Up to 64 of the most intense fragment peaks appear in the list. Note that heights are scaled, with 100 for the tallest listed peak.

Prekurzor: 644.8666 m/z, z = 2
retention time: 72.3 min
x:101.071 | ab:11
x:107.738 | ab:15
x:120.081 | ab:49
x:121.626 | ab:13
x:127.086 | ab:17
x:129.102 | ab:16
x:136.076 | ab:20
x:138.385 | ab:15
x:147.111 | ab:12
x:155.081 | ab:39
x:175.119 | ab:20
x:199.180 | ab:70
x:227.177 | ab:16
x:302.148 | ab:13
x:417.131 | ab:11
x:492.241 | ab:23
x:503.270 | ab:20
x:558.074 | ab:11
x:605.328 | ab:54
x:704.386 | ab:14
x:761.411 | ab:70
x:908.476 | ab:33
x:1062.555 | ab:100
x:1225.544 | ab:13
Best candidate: LIGPFGVLESTR
How sure: confident
Modifications: none | Formula: C59H97N15O17 | Mass error: -0.0 ppm | Intensity explained: 80% | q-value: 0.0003 | Protein: ACT domain-containing protein (ASPBRDRAFT_44276, A0A1L9UI57) | Organism: Aspergillus brasiliensis | Measured neutral mass: 1287.719 Da
Fragment ions: y1+ = 175.119, y4+ = 492.241, y5+ = 605.328, y6+ = 704.386, y7+ = 761.411, y8+ = 908.476, y9++ = 503.270, y10+ = 1062.555, b2+ = 227.177, a2+ = 199.180, int GP-CO = 127.086, int GP = 155.081, int GPF = 302.148, imm. F = 120.081

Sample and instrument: The sample comes from Aspergillus brasiliensis CBS 101740. Conditions of this sample: strain: CBS 101740; material: conidia; treatment: pulsed light; dose: 1.24 J/cm2. The sample was digested using trypsin. Acquisition instrument: Q Exactive HF.